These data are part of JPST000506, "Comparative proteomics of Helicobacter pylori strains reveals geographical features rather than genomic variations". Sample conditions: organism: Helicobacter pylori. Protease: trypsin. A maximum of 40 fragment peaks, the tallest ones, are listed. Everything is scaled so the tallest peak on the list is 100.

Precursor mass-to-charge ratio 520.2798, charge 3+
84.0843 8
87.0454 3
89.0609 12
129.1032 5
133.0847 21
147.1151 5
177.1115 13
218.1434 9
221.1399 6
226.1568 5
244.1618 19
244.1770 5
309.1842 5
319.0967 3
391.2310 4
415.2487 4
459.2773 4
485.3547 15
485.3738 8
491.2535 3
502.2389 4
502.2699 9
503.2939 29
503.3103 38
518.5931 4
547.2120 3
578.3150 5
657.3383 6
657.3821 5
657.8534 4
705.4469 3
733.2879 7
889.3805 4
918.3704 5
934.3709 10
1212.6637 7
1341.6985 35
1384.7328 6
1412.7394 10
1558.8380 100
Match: [Carbamidomethyl]-RTNRPSSVISGEAK 25% / another sequence or form 75%
Neutral mass: 1557.818 Da
Peak identities: {"b12": 1341.6985, "b13": 1412.7394, "b11": 1212.6637, "y1-H2O": 129.1032, "b10++": 578.3150, "y1": 147.1151, "y5": 491.2535}